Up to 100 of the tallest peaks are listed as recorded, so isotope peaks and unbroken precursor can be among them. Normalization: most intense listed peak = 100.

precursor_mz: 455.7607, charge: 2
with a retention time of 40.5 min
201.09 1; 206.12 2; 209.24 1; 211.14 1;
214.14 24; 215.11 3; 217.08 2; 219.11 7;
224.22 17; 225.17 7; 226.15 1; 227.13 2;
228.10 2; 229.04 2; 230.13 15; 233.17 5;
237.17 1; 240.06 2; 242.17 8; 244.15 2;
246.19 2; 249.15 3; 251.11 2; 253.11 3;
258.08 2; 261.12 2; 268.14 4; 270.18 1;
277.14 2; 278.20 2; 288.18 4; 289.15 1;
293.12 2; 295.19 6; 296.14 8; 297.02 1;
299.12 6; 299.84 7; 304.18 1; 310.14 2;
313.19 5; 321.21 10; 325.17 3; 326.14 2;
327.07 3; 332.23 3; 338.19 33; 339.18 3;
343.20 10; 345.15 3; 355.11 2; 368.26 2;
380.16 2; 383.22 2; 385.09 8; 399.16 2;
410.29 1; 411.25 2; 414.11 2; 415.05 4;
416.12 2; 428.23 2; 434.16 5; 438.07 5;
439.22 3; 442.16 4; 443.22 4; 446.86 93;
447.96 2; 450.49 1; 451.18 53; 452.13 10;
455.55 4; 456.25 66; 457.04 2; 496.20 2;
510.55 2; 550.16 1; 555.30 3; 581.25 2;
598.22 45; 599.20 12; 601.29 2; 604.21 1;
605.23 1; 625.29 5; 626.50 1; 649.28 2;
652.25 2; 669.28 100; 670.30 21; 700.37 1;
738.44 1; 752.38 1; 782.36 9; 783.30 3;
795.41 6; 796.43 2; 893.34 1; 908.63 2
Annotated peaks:
* 338.19 = y2 +YR
* 451.18 = y3 +L
* 598.22 = y4 +F
* 669.28 = y5 +A
* 782.36 = y6 +L
* 242.17 = b2 +QL
* 313.19 = b3 +A
* 434.16 = y3-17
* 295.19 = b3-18
* 296.14 = b3-17
* 442.16 = b4-18
* 443.22 = b4-17
* 555.30 = b5-18
* 214.14 = a2
* 446.86 = prec-18(2+)
* 452.13 = y3+i
* 599.20 = y4+i
* 670.30 = y5+i
* 783.30 = y6+i
Match: QLAFLYR
Reliability: 99%
Formula: C44H67N11O10 | Calculated mass: 909.5072 Da | Mass error: -0.4 ppm | Share of listed intensity explained: 59% | Bond coverage: 5 of 6 | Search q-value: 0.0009 | Protein's organism: Bacillus subtilis | Measured neutral mass: 909.507 Da | Order not fixed by the main ion series: Y6-R7

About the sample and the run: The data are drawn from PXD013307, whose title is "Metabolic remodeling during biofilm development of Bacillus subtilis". Derived from Bacillus subtilis subsp. subtilis NCIB 3610 = ATCC 6051 = DSM 10. Experimental condition: strain: NCIB 3610; material: pellicle biofilm cells; time: 28 h. The sample was digested using trypsin. Peptide fragmentation: HCD. Fragment tolerance: 0.5 m/z.